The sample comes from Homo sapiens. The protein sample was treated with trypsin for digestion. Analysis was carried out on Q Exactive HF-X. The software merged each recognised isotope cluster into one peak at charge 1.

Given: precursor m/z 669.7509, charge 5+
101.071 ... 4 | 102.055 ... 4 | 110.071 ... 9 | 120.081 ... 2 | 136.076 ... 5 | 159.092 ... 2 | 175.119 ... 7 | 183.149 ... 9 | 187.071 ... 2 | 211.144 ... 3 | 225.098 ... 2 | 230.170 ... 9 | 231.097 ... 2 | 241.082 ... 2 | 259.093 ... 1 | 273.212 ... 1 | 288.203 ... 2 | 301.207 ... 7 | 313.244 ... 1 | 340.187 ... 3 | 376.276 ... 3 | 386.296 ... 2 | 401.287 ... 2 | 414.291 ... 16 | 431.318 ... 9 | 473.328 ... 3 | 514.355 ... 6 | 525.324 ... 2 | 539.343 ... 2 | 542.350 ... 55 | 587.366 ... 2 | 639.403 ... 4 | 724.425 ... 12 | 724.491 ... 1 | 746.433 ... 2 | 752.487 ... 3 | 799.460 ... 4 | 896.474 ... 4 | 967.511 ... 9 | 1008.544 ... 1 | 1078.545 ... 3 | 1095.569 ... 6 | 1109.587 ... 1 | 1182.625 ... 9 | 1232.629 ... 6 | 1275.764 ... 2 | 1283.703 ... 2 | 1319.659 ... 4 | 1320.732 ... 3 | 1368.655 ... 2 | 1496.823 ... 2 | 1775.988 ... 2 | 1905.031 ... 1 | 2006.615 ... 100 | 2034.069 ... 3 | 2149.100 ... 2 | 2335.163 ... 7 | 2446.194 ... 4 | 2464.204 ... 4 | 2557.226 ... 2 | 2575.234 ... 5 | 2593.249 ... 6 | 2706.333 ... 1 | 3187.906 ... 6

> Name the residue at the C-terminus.
R, that is, arginine.

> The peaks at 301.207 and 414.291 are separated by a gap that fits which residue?
The gap equals 113.084 and corresponds to leucine or isoleucine (L/I), which has a residue mass of 113.084.

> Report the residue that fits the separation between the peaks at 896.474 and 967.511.
Peak-to-peak difference 71.037; matches alanine (A), residue mass 71.037.

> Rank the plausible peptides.
1) (tmt)-ALQPLEEGEDEEK(tmt)VSHQAGDHWLIR, high

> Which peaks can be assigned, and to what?
175.119 = y1; 288.203 = y2; 401.287 = y3; 587.366 = y4; 724.425 = y5; 896.474 = y7; 967.511 = y8; 1095.569 = y9; 1232.629 = y10; 1319.659 = y11; 1775.988 = y13; 1905.031 = y14; 2034.069 = y15; 2149.100 = y16; 2335.163 = y18; 2464.204 = y19; 2593.249 = y20; 2706.333 = y21; 301.207 = b1; 414.291 = b2; 542.350 = b3; 639.403 = b4; 752.487 = b5; 1078.545 = y9-NH3; 1008.544 = y15-H2O^2; 2446.194 = y19-H2O; 2575.234 = y20-H2O; 525.324 = b3-NH3; 273.212 = a1; 386.296 = a2; 514.355 = a3; 724.491 = a5; 183.149 = internal-PL-CO; 187.071 = internal-EG; 211.144 = internal-PL; 225.098 = internal-SH; 231.097 = internal-EE-CO; 241.082 = internal-EE-H2O; 259.093 = internal-EE; 340.187 = internal-PLE; 101.071 = immonium Q; 102.055 = immonium E; 110.071 = immonium H; 159.092 = immonium W; 230.170 = tag ion

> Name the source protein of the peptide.
Major vault protein (MVP, Q14764), residues 336 to 360.

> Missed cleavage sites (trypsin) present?
The number of missed sites is 1: after K13.